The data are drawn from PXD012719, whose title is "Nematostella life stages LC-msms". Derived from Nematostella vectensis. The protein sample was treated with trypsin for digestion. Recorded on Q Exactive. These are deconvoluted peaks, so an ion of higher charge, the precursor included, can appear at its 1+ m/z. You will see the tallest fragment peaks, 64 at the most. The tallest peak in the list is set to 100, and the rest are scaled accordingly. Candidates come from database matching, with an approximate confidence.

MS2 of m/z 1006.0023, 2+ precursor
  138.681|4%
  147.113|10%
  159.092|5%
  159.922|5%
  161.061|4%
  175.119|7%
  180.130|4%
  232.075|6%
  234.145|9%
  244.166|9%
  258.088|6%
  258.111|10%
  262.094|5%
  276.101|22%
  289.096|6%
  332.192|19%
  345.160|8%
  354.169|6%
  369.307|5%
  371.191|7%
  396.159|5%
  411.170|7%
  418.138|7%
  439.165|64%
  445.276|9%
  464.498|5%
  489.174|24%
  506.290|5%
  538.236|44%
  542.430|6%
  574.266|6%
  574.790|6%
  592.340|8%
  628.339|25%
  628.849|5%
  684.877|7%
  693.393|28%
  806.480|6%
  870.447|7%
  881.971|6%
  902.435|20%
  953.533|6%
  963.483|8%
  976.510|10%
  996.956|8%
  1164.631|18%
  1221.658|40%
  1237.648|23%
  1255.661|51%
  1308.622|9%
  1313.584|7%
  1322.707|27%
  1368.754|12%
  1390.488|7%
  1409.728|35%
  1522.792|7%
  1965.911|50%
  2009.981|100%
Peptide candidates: {"AC[Carbamidomethyl]QELSTGPNFITFLGQK": 0.99}
Modified residues: carbamidomethylation on C2 | Chemical formula: C89H139N23O28S | Calculated mass: 2009.9881 Da | Backbone bonds with an ion: 13 of 17
Fragment matches: y1+ = 147.113; b2+ = 232.075; y3+ = 332.192; int QEL = 371.191; int C[Carbamidomethyl]QE = 418.138; y4+ = 445.276; b4+ = 489.174; y5+ = 592.340; y6+ = 693.393; y7+ = 806.480; y8+ = 953.533; y10+ = 1164.631; y11+ = 1221.658; y12+ = 1322.707; y13+ = 1409.728